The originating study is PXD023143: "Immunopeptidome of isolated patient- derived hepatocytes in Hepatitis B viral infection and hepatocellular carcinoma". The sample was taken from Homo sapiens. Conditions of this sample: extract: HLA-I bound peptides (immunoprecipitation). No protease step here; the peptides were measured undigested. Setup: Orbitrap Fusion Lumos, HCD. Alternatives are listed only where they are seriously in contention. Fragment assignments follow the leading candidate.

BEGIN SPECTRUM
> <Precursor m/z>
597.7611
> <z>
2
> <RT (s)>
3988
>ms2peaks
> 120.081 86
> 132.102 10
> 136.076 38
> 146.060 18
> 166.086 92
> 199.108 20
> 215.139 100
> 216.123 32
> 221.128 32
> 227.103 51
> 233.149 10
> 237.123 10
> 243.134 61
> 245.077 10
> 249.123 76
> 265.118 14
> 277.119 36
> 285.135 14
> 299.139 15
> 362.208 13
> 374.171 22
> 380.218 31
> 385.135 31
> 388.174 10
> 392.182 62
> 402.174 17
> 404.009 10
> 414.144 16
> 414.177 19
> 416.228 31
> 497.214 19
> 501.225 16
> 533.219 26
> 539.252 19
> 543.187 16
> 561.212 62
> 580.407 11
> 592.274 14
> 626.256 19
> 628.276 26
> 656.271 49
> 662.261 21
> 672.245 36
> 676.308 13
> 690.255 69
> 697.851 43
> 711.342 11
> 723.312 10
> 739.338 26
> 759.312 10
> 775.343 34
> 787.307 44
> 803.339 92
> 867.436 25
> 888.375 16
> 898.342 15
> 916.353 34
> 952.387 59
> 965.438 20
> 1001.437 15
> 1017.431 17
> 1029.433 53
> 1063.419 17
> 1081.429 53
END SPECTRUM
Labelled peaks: {"166.086": "y1 +F", "392.182": "y3 +PE", "539.252": "y4 +F", "676.308": "y5 +H", "952.387": "y7 +M(ox)E", "1081.429": "y8 +E", "243.134": "b2 +IE", "656.271": "b5 +M(ox)EH", "803.339": "b6 +F", "402.174": "b6^2", "1029.433": "b8 +PE", "277.119": "y2-H2O", "374.171": "y3-H2O", "1017.431": "y8-CH4SO", "1063.419": "y8-H2O", "592.274": "b5-CH4SO", "739.338": "b6-CH4SO", "965.438": "b8-CH4SO", "215.139": "a2", "628.276": "a5", "775.343": "a6", "1001.437": "a8", "199.108": "int(PE-CO)", "227.103": "int(PE)", "285.135": "int(HF)", "414.144": "int(M(ox)EH)", "414.177": "int(EHF)", "543.187": "int(EM(ox)EH)", "561.212": "int(M(ox)EHF)", "120.081": "Imm-F"}
Candidate sequences:
  IEM(ox)EHFPEF [near certain, 99%]
Formula: C55H75N11O17S; Precursor mass error: +1.1 ppm; Backbone bonds with an ion: 6 of 8; Precursor neutral mass: 1193.508 Da; Order taken from the database: M3-E4, P7-E8